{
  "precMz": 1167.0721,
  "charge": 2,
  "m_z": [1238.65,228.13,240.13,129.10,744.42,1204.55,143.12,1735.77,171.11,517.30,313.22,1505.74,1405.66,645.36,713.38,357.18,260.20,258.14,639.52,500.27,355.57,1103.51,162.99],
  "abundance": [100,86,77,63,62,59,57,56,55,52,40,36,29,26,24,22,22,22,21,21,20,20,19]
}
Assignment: GLGIEKDDTTVTDEDVQNE[Methyl]LK
Reliability: good
Backbone bonds with an ion: 11 of 20; Protein: Trigger factor (tig, P80698); Stretches of unproven order: G1-L2, I4-K6, T9-V11, D13-D15, N18-E19, L20-K21
Explained peaks:
ion	m/z
b3	228.13
internal EK-H2O	240.13
y1-H2O	129.10
y6	744.42
y10	1204.55
a2	143.12
y15	1735.77
b2	171.11
y4	517.30
y13	1505.74
y5	645.36
b7	713.38
y2	260.20
internal EK	258.14
y4-NH3	500.27
y9	1103.51

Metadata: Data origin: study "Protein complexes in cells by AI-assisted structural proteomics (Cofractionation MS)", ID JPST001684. Species sampled: Bacillus subtilis subsp. subtilis str. 168. Sample details: strain: 168. Proteolysis: trypsin. The instrument was Q Exactive.